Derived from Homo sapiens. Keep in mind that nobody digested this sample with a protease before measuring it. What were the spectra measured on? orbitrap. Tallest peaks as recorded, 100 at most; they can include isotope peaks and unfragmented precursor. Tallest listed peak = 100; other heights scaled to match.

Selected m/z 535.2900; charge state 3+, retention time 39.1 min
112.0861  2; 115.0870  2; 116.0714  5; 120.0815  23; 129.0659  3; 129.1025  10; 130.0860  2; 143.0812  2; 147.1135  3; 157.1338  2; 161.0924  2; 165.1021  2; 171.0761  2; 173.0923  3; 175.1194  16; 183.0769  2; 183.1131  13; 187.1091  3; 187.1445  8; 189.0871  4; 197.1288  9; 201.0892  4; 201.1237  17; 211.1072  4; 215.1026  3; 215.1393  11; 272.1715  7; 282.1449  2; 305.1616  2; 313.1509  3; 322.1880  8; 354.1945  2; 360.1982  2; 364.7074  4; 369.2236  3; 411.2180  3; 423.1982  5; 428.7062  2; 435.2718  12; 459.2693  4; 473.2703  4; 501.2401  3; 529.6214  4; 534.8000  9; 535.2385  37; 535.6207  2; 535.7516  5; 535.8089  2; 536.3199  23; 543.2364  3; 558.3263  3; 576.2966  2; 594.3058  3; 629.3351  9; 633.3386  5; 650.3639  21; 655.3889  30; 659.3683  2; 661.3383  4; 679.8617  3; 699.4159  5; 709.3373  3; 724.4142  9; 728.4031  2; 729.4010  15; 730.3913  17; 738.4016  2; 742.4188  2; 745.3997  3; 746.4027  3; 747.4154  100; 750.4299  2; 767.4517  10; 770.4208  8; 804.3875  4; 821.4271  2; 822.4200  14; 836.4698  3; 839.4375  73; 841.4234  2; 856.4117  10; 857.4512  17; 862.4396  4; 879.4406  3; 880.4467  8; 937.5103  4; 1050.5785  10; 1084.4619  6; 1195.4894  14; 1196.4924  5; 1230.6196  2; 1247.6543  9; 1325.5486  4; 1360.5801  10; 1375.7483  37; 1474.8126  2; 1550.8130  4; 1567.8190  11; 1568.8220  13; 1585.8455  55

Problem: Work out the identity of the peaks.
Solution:
y1 +R	175.12
y2 +F	322.19
y3 +I	435.27
y5 +NT	650.36
y6 +P	747.42
y7 +D	862.44
y10 +RTQ	1247.65
y11 +K	1375.75
y12 +V	1474.81
b6	742.42
b7 +D	857.45
y2-NH3	305.16
y5-NH3	633.34
y6-H2O	729.40
y6-NH3	730.39
y10-NH3	1230.62
y11-NH3^2+	679.86
b2-H2O	211.11
b6-H2O	724.41
b7-H2O	839.44
b10-H2O^2+	576.30
a2	201.12
TI-CO internal	187.14
TI-H2O internal	197.13
TI internal	215.14
PNT internal	313.15
RTQD internal	501.24
imm R-NH3	112.09
imm F	120.08

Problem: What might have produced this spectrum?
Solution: EVKRTQDPNTIFR (confidence 0.99)

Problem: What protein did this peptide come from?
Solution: Ras GTPase-activating protein 3 (RASA3, Q14644), residues 359 to 371.

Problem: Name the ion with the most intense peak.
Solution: Peak at m/z 747.4154, assigned y6: the last 6 residues (PNTIFR), charge 1+.

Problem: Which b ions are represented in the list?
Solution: b6 and b7.

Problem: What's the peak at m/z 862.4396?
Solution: The ion y7 gives the peak at m/z 862.4396; it corresponds to the last 7 residues (DPNTIFR), charge 1+.